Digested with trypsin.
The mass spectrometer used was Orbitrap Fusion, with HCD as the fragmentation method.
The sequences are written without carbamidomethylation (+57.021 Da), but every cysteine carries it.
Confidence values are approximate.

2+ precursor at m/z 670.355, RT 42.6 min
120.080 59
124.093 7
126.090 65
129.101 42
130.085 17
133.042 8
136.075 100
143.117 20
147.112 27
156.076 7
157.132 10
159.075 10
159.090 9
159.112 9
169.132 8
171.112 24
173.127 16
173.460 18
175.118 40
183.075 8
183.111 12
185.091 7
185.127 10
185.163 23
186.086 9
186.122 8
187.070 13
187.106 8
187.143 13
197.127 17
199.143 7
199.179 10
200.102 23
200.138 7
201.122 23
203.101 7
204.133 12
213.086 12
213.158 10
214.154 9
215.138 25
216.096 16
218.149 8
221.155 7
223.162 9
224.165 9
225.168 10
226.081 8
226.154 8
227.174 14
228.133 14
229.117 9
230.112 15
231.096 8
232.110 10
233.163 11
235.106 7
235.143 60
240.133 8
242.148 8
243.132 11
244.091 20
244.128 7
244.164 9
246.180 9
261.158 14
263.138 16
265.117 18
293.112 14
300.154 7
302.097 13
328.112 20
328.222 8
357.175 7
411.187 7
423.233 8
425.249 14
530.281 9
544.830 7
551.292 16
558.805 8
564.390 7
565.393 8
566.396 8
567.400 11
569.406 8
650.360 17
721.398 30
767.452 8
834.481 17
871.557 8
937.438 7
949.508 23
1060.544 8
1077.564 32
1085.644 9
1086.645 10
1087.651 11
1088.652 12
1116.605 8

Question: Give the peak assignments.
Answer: {"175.118": "y1 +R", "423.233": "y3 +TF", "551.292": "y4 +Q", "650.360": "y5 +V", "721.398": "y6 +A", "834.481": "y7 +L", "949.508": "y8 +D", "1077.564": "y9 +Q", "263.138": "b2 +YV", "1060.544": "y9-NH3", "530.281": "y9-H2O²⁺", "235.143": "a2", "300.154": "int DLA", "357.175": "int QDL", "120.080": "imm F", "136.075": "imm Y"}

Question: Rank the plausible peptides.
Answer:
1. YVQDLAVQTFR (0.99)

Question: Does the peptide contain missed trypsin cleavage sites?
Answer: The peptide contains none.